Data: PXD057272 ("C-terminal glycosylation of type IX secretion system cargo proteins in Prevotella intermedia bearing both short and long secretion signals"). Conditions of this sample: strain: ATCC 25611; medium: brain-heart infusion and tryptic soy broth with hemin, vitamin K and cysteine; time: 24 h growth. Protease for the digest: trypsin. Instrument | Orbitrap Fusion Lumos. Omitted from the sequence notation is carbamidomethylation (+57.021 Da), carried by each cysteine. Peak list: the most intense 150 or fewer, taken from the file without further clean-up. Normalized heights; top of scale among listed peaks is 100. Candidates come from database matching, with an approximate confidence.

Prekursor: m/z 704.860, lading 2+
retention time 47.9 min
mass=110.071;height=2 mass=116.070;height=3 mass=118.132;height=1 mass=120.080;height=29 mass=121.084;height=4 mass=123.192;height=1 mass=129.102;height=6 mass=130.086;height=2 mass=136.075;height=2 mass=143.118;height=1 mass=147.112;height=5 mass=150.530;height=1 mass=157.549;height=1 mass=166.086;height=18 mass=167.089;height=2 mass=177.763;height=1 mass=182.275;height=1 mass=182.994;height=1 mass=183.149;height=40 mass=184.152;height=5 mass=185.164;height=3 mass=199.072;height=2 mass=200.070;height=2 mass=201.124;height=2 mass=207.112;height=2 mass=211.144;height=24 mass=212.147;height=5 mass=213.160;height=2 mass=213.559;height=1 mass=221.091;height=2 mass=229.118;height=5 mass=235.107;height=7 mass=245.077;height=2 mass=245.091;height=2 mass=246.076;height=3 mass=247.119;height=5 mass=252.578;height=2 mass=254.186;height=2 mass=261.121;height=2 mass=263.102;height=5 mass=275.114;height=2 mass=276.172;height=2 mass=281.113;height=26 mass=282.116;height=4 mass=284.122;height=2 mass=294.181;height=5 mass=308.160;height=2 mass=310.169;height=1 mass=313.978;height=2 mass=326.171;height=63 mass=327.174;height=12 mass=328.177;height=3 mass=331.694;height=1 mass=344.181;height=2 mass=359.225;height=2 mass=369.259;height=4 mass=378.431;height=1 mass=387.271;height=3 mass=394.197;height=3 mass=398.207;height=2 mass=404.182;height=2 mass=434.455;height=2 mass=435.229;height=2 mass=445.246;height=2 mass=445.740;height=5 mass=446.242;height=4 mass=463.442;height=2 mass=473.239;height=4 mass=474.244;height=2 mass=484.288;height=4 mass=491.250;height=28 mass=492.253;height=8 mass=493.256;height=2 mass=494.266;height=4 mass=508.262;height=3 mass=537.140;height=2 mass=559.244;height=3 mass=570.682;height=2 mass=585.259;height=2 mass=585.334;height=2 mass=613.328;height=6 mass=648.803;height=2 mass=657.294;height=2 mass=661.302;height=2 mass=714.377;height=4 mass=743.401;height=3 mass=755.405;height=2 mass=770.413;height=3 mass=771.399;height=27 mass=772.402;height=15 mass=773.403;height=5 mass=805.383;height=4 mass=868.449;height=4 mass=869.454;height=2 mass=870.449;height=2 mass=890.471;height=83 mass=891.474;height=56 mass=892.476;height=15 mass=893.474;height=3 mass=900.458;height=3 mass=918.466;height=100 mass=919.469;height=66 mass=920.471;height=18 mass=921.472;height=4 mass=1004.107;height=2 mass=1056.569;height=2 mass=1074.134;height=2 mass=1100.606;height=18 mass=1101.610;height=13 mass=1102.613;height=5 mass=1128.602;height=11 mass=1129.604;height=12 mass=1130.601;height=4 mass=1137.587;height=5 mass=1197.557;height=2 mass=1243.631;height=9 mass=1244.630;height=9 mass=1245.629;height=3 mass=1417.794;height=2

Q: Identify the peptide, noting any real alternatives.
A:
  IVRDETGFPLDF, probability 0.99

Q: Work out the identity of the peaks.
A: 166.086 = y1 | 281.113 = y2 | 394.197 = y3 | 491.250 = y4 | 213.160 = b2 | 369.259 = b3 | 484.288 = b4 | 613.328 = b5 | 714.377 = b6 | 771.399 = b7 | 918.466 = b8 | 508.262 = b9^2 | 1128.602 = b10 | 1243.631 = b11 | 263.102 = y2-H2O | 473.239 = y4-H2O | 900.458 = b8-H2O | 185.164 = a2 | 585.334 = a5 | 743.401 = a7 | 890.471 = a8 | 1100.606 = a10 | 183.149 = PL-CO internal | 201.124 = LD-CO internal | 211.144 = PL internal | 229.118 = LD internal | 245.077 = DE internal | 326.171 = PLD internal | 120.080 = F immonium | 121.084 = F immonium+i | 167.089 = y1+i | 184.152 = PL-CO internal+i | 212.147 = PL internal+i | 282.116 = y2+i | 327.174 = PLD internal+i | 328.177 = PLD internal+2i | 474.244 = y4-H2O+i | 492.253 = y4+i | 493.256 = y4+2i | 772.402 = b7+i | 773.403 = b7+2i | 891.474 = a8+i | 892.476 = a8+2i | 893.474 = a8+3i | 919.469 = b8+i | 920.471 = b8+2i | 921.472 = b8+3i | 1101.610 = a10+i | 1102.613 = a10+2i | 1129.604 = b10+i | 1130.601 = b10+2i | 1244.630 = b11+i | 1245.629 = b11+2i

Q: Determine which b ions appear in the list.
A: b2, b3, b4, b5, b6, b7, b8, b9, b10 and b11.